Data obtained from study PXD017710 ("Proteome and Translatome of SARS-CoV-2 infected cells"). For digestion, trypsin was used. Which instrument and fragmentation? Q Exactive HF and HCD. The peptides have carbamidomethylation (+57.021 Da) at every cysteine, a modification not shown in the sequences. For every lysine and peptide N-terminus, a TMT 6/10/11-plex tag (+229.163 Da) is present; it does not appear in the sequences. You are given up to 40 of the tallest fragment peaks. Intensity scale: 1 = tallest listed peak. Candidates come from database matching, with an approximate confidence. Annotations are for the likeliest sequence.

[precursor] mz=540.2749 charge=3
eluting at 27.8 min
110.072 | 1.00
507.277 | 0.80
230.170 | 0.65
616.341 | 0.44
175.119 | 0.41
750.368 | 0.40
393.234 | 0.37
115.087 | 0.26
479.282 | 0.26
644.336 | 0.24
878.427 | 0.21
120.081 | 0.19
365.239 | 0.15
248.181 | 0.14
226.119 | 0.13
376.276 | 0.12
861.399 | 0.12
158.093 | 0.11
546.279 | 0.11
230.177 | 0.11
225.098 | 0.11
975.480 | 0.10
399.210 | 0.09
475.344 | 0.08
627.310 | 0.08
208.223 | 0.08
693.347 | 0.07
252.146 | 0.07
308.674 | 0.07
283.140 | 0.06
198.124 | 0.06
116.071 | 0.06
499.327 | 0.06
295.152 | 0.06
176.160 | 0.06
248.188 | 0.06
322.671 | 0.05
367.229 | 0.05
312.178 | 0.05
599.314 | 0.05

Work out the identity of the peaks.
y1 +R 175.119
y2 +H 312.178
y3 +S 399.210
y4 +F 546.279
y5 +F 693.347
y6 +G 750.368
y7 +Q 878.427
y8 +P 975.480
b1 +Y 393.234
b2 +N 507.277
b3 +H 644.336
b3²⁺ 322.671
y1-NH3 158.093
y2-NH3 295.152
y7-NH3 861.399
b3-NH3 627.310
a1 365.239
a2 479.282
a3 616.341
int. PQ-CO 198.124
int. SH 225.098
int. PQ 226.119
int. PQG 283.140
immonium H 110.072
immonium F 120.081
cleaved tag 230.170

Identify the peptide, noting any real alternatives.
YNHPQGFFSHR
P(correct): 99%
Alternative assignments: none found

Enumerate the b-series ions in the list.
b1, b2 and b3.